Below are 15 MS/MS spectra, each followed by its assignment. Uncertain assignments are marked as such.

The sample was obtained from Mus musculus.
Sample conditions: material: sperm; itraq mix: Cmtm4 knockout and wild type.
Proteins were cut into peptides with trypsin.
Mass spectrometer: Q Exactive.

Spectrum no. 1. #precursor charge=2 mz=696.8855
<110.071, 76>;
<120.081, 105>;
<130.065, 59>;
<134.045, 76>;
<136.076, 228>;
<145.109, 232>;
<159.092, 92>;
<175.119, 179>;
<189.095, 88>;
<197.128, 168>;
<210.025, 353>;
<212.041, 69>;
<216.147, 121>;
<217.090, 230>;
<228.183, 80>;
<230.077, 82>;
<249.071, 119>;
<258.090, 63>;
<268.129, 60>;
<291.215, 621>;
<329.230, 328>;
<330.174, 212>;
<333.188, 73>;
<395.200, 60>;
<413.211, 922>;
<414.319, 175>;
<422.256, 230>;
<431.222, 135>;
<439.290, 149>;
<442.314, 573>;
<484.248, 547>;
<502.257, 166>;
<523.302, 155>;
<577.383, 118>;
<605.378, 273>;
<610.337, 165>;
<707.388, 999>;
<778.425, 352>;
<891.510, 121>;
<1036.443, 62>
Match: [+144.1021]-LDELDC[+57.0215]LVK[+144.1021]
Conf.: 0.35
Next best: other, 0.65
Peak assignments:
<110.071, 76> <n/a>;
<120.081, 105> <n/a>;
<130.065, 59> <n/a>;
<134.045, 76> <n/a>;
<136.076, 228> <n/a>;
<145.109, 232> <cleaved tag>;
<159.092, 92> <n/a>;
<175.119, 179> <n/a>;
<189.095, 88> <n/a>;
<197.128, 168> <n/a>;
<210.025, 353> <n/a>;
<212.041, 69> <n/a>;
<216.147, 121> <n/a>;
<217.090, 230> <n/a>;
<228.183, 80> <n/a>;
<230.077, 82> <n/a>;
<249.071, 119> <n/a>;
<258.090, 63> <n/a>;
<268.129, 60> <n/a>;
<291.215, 621> <y_1>;
<329.230, 328> <n/a>;
<330.174, 212> <n/a>;
<333.188, 73> <n/a>;
<395.200, 60> <n/a>;
<413.211, 922> <n/a>;
<414.319, 175> <n/a>;
<422.256, 230> <n/a>;
<431.222, 135> <n/a>;
<439.290, 149> <n/a>;
<442.314, 573> <n/a>;
<484.248, 547> <b_3-H2O>;
<502.257, 166> <b_3>;
<523.302, 155> <n/a>;
<577.383, 118> <n/a>;
<605.378, 273> <n/a>;
<610.337, 165> <n/a>;
<707.388, 999> <n/a>;
<778.425, 352> <y_5>;
<891.510, 121> <y_6>;
<1036.443, 62> <n/a>

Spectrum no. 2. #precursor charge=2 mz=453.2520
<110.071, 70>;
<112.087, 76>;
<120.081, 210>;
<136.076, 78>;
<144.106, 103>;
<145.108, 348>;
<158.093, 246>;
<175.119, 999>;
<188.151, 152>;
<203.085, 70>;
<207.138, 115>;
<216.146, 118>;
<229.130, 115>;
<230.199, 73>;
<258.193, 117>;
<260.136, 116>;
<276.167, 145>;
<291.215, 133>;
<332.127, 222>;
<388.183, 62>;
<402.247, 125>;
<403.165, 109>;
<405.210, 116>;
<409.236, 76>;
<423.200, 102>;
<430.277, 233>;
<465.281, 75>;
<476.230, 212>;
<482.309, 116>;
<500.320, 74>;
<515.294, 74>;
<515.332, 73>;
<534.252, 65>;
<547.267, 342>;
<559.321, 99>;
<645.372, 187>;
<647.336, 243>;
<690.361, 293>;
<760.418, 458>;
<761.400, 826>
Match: [+144.1021]-AMEALAR
Conf.: 0.85
Next best: other, 0.15
Modified residues: an iTRAQ 4-plex tag on the N-terminus
Matched intensity: 46%
Peak assignments:
<110.071, 70> <n/a>;
<112.087, 76> <immonium R-NH3>;
<120.081, 210> <n/a>;
<136.076, 78> <n/a>;
<144.106, 103> <n/a>;
<145.108, 348> <cleaved tag>;
<158.093, 246> <y_1-NH3>;
<175.119, 999> <y_1>;
<188.151, 152> <a_1>;
<203.085, 70> <n/a>;
<207.138, 115> <n/a>;
<216.146, 118> <b_1>;
<229.130, 115> <y_2-NH3>;
<230.199, 73> <n/a>;
<258.193, 117> <n/a>;
<260.136, 116> <n/a>;
<276.167, 145> <n/a>;
<291.215, 133> <n/a>;
<332.127, 222> <internal MEA>;
<388.183, 62> <n/a>;
<402.247, 125> <n/a>;
<403.165, 109> <n/a>;
<405.210, 116> <n/a>;
<409.236, 76> <n/a>;
<423.200, 102> <n/a>;
<430.277, 233> <y_4>;
<465.281, 75> <n/a>;
<476.230, 212> <b_3>;
<482.309, 116> <n/a>;
<500.320, 74> <n/a>;
<515.294, 74> <n/a>;
<515.332, 73> <n/a>;
<534.252, 65> <n/a>;
<547.267, 342> <b_4>;
<559.321, 99> <y_5>;
<645.372, 187> <n/a>;
<647.336, 243> <n/a>;
<690.361, 293> <y_6>;
<760.418, 458> <n/a>;
<761.400, 826> <n/a>

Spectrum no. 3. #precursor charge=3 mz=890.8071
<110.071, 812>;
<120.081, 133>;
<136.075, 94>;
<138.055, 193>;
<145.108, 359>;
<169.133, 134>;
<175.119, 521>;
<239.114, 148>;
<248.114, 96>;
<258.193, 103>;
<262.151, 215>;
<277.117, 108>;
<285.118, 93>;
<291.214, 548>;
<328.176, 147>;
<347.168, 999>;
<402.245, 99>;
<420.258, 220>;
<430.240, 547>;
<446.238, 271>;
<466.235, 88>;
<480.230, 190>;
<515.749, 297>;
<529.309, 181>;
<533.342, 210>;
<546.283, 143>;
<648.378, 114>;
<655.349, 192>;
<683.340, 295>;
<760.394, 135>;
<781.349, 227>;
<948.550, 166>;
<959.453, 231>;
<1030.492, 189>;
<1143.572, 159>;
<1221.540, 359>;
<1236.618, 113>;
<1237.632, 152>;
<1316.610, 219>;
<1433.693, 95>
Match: unassigned

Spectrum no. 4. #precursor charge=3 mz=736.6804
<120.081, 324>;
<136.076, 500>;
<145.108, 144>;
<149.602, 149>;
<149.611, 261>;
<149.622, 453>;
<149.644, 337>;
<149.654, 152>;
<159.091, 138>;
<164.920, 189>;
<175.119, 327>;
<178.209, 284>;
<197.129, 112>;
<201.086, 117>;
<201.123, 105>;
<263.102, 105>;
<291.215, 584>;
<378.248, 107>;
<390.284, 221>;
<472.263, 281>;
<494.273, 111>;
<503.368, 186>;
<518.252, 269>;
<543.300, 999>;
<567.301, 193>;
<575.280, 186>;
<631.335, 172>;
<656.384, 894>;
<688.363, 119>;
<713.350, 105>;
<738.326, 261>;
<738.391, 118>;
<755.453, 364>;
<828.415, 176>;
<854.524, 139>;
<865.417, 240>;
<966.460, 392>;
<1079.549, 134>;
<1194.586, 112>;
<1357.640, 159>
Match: not identified

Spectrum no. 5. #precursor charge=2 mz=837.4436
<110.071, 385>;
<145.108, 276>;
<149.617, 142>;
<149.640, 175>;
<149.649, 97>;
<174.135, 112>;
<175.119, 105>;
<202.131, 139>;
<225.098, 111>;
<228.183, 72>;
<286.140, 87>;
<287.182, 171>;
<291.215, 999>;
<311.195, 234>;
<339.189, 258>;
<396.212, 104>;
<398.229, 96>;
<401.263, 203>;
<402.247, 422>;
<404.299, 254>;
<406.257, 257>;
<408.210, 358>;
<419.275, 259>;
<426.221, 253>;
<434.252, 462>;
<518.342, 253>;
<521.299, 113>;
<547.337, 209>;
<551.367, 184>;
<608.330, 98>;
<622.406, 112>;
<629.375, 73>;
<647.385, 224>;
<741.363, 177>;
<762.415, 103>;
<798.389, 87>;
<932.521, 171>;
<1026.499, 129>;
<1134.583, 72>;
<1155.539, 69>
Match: none found

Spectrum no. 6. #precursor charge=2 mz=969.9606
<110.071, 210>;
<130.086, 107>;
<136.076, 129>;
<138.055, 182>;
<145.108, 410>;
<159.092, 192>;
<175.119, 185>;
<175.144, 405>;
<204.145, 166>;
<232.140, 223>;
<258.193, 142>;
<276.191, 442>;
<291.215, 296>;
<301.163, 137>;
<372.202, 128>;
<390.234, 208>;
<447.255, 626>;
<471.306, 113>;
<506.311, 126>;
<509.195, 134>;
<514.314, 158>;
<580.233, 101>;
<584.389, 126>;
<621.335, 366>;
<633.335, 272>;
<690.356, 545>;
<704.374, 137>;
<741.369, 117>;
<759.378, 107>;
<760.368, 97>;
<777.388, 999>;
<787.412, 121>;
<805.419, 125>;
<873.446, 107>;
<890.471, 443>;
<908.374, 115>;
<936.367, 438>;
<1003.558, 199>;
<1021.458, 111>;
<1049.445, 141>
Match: no reliable match

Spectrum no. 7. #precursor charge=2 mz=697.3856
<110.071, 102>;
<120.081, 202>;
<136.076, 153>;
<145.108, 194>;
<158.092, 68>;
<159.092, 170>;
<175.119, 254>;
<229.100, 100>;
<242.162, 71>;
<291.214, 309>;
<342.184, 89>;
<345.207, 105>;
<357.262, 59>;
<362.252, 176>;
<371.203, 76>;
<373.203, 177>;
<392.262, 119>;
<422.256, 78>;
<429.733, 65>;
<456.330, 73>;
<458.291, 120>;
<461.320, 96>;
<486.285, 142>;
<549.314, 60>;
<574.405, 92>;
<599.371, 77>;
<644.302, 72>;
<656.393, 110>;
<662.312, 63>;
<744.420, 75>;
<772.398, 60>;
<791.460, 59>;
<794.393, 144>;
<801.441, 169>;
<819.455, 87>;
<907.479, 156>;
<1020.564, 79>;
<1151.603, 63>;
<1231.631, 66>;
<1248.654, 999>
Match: no peptide assigned

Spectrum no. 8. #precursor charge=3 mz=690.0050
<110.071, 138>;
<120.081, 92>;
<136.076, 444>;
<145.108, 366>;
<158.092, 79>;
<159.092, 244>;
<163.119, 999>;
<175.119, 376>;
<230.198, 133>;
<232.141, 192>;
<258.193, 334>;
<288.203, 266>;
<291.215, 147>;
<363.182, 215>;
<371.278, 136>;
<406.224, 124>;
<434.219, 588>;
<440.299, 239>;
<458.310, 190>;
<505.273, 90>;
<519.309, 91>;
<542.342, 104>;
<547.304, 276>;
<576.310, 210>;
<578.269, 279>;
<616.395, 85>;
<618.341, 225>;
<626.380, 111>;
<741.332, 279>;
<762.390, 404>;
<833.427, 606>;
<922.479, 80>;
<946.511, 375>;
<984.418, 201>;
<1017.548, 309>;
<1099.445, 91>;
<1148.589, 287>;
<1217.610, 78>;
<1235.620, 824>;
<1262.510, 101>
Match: not identified

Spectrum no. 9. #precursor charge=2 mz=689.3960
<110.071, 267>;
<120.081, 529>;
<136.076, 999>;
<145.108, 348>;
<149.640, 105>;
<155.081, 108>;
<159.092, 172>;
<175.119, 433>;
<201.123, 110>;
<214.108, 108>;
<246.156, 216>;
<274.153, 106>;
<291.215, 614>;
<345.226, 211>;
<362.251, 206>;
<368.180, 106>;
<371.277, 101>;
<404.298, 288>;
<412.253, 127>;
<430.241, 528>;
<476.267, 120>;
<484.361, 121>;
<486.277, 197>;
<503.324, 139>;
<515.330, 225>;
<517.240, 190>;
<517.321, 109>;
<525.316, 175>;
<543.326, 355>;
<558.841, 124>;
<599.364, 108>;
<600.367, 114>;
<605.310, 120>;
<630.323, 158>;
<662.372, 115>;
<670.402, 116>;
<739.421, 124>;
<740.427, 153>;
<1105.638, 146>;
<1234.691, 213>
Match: [+144.1021]-ENELIISFLR
Conf.: 0.55
Next best: other, 0.45
Peak assignments:
<110.071, 267> <n/a>;
<120.081, 529> <immonium F>;
<136.076, 999> <n/a>;
<145.108, 348> <cleaved tag>;
<149.640, 105> <n/a>;
<155.081, 108> <n/a>;
<159.092, 172> <n/a>;
<175.119, 433> <y_1>;
<201.123, 110> <n/a>;
<214.108, 108> <n/a>;
<246.156, 216> <a_1>;
<274.153, 106> <b_1>;
<291.215, 614> <n/a>;
<345.226, 211> <n/a>;
<362.251, 206> <n/a>;
<368.180, 106> <n/a>;
<371.277, 101> <n/a>;
<404.298, 288> <n/a>;
<412.253, 127> <n/a>;
<430.241, 528> <n/a>;
<476.267, 120> <n/a>;
<484.361, 121> <n/a>;
<486.277, 197> <n/a>;
<503.324, 139> <n/a>;
<515.330, 225> <n/a>;
<517.240, 190> <b_3>;
<517.321, 109> <n/a>;
<525.316, 175> <n/a>;
<543.326, 355> <n/a>;
<558.841, 124> <n/a>;
<599.364, 108> <n/a>;
<600.367, 114> <n/a>;
<605.310, 120> <n/a>;
<630.323, 158> <b_4>;
<662.372, 115> <n/a>;
<670.402, 116> <n/a>;
<739.421, 124> <n/a>;
<740.427, 153> <n/a>;
<1105.638, 146> <n/a>;
<1234.691, 213> <n/a>

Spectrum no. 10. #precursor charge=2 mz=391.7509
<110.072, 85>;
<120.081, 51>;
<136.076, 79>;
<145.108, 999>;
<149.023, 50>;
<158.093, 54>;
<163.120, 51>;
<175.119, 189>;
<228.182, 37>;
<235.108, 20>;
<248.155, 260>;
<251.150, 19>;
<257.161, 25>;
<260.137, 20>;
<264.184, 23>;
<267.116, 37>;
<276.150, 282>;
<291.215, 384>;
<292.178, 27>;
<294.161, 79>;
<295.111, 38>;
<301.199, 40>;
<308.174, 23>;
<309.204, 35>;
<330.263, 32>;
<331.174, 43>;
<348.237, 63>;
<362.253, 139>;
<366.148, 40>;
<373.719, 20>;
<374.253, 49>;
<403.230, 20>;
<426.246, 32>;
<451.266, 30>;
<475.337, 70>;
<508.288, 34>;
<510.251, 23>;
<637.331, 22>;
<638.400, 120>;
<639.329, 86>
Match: not identified

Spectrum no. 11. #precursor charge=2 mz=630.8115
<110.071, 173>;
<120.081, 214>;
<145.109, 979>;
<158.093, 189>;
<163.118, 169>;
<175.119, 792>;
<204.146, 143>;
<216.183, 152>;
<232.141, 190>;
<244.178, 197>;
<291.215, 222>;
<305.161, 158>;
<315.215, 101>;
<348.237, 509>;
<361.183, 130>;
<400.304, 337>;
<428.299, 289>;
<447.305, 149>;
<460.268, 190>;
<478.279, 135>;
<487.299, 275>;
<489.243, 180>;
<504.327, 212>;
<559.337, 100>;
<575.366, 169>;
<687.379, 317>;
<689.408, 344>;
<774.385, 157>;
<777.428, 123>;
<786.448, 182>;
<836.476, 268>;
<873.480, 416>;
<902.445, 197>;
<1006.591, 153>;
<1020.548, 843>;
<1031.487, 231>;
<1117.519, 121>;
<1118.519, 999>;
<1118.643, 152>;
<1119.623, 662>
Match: unknown

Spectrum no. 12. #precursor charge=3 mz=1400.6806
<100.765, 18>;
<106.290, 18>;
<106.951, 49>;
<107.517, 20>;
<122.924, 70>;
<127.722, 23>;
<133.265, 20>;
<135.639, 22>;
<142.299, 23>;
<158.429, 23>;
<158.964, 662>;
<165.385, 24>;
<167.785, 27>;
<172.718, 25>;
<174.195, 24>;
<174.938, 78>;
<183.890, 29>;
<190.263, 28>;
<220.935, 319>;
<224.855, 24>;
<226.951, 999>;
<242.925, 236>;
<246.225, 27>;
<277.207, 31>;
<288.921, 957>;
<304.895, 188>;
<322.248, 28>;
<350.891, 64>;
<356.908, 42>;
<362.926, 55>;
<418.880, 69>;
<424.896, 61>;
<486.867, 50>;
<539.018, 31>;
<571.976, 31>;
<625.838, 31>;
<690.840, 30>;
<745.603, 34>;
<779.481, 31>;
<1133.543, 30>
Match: no reliable match

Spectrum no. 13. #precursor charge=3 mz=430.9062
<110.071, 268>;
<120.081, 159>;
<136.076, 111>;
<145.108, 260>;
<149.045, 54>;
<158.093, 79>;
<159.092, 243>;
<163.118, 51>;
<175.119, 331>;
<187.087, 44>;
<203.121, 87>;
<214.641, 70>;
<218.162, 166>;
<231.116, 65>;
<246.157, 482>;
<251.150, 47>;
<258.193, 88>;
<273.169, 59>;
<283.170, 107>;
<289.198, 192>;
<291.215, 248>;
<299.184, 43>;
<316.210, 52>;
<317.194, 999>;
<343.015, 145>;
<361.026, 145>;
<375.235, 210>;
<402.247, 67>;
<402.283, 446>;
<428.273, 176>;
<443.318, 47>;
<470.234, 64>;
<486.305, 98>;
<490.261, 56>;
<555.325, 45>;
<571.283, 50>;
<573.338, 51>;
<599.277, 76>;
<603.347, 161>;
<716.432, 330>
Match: no peptide assigned

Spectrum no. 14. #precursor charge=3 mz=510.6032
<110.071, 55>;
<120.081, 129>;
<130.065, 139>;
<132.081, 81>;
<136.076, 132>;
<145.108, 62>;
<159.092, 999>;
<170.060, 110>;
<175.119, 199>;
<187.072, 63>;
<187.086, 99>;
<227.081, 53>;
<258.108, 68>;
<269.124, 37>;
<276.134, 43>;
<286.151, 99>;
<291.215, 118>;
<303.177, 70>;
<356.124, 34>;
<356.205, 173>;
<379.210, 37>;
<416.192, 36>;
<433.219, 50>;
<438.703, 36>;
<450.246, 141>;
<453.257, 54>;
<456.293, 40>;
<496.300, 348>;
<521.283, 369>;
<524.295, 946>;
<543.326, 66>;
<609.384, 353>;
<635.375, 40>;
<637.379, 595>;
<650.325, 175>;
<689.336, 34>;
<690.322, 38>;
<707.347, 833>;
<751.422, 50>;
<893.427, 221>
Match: no peptide assigned

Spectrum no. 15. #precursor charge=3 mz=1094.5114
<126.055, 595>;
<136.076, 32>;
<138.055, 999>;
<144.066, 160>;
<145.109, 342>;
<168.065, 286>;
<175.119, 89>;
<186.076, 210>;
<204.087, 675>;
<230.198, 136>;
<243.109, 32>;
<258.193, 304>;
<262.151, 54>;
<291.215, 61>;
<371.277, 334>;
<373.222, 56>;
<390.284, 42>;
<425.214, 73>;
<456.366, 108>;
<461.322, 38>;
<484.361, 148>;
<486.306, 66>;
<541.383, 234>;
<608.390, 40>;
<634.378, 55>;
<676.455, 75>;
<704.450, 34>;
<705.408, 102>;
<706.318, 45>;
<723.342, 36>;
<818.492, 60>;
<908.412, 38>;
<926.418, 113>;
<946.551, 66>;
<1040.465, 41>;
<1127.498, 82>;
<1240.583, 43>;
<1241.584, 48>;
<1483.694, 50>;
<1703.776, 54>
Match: no reliable match